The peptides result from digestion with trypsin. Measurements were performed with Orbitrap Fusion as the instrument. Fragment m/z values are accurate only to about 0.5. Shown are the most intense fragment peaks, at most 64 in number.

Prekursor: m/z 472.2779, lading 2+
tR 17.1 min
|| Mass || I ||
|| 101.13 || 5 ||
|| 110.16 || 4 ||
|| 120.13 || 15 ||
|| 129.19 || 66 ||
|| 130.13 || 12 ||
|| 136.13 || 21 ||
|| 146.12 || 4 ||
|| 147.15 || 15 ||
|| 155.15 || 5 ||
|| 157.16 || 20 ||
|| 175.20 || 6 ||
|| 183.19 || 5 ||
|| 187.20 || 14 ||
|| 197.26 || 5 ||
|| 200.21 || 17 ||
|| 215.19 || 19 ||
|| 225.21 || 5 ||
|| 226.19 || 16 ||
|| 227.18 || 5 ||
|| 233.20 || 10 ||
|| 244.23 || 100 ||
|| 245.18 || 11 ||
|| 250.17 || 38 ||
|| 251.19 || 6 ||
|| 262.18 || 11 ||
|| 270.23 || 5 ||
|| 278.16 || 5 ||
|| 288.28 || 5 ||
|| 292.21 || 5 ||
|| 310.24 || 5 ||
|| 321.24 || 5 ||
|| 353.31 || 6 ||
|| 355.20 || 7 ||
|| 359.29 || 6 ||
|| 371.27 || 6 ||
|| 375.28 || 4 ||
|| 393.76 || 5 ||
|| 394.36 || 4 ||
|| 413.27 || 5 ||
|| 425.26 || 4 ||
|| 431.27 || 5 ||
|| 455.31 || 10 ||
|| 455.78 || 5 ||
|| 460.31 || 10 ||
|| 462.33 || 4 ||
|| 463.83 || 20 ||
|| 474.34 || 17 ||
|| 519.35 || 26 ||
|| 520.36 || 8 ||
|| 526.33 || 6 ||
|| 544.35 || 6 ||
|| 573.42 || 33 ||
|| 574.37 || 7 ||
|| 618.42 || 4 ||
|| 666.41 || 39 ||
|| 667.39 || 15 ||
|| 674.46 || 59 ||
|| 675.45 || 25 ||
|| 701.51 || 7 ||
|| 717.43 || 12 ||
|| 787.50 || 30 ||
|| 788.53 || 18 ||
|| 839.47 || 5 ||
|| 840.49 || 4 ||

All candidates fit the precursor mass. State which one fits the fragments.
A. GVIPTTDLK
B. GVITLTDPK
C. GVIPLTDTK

Answer: B (GVITLTDPK).

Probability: 99%
Identified fragments: y1 = 147.15 | y2 = 244.23 | y3 = 359.29 | y4 = 460.31 | y5 = 573.42 | y6 = 674.46 | y7 = 787.50 | y7(2+) = 394.36 | b2 = 157.16 | b3 = 270.23 | b4 = 371.27 | y2-H2O = 226.19 | b4-H2O = 353.31 | a2 = 129.19 | y5+i = 574.37 | y6+i = 675.45 | y7+i = 788.53